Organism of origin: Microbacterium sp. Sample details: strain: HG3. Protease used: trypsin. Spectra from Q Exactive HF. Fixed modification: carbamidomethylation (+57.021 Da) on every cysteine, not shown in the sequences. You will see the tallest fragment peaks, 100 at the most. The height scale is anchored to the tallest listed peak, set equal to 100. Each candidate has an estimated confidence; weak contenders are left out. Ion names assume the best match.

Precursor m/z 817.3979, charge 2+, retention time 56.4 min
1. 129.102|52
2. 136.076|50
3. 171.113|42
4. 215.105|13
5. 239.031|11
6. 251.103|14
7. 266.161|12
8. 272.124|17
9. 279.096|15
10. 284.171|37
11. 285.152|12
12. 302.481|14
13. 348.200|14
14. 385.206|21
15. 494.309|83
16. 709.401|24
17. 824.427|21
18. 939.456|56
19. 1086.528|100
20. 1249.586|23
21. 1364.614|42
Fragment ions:
| m/z | ion |
|---|---|
| 284.171 | y2 |
| 494.309 | y4 |
| 709.401 | y6 |
| 824.427 | y7 |
| 939.456 | y8 |
| 1086.528 | y9 |
| 1249.586 | y10 |
| 1364.614 | y11 |
| 171.113 | b2 |
| 385.206 | b4 |
| 129.102 | y1-H2O |
| 266.161 | y2-H2O |
| 215.105 | int VD |
| 251.103 | int DY-CO |
| 272.124 | int GVD |
| 279.096 | int DY |
| 136.076 | imm. Y |
Candidate: LGVDYFDDSQPLHK [high]
PTMs: none
Mass error: +1.7 ppm
Cleavages seen: 9 of 13
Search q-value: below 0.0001